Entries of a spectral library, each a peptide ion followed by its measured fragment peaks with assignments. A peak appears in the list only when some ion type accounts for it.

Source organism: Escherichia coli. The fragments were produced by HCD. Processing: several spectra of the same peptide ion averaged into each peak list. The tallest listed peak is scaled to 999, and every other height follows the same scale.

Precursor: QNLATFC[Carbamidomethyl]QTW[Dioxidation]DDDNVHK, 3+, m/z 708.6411
#1 101.0716,512 "a1"
#2 110.0718,738 "imm(H)"
#3 120.0812,999 "imm(F)"
#4 129.1026,310 "y1-H2O"
#5 130.0867,181 "y1-NH3"
#6 133.0434,808 "imm(C(cam))"
#7 147.1131,298 "y1"
#8 173.0924,115 "int(AT)"
#9 200.1399,130 "int(NL-CO)"
#10 221.1289,307 "int(TF-CO)"
#11 225.0987,371 "b2-H2O"
#12 226.0826,413 "b2-NH3"
#13 228.1346,127 "int(NL)"
#14 243.1093,583 "b2"
#15 249.1240,111 "int(TF)"
#16 266.1618,472 "y2-H2O"
#17 284.1722,938 "y2"
#18 289.0970,424 "int(C[Carbamidomethyl]Q)"
#19 308.1068,227 "int(FC[Carbamidomethyl])"
#20 338.1827,244 "b3-H2O"
#21 339.1667,734 "b3-NH3"
#22 356.1933,268 "b3"
#23 372.1346,143 "int(C[Carbamidomethyl]QT-H2O)"
#24 383.2408,122 "y3"
#25 390.1450,116 "int(C[Carbamidomethyl]QT)"
#26 409.2199,249 "b4-H2O"
#27 410.2036,184 "b4-NH3"
#28 427.2313,129 "b4"
#29 497.2844,254 "y4"
#30 510.2687,259 "b5-H2O"
#31 511.2524,137 "b5-NH3"
#32 528.2788,145 "b5"
#33 612.3129,316 "y5"
#34 657.3378,262 "b6-H2O"
#35 727.3387,394 "y6"
#36 817.3685,122 "b7-H2O"
#37 824.3536,156 "y7-H2O"
#38 842.3653,978 "y7"
#39 1042.4237,233 "y8-H2O"
#40 1060.4352,171 "y8"
#41 1143.4708,161 "y9-H2O"
#42 1161.4836,231 "y9"
Match probability: 99%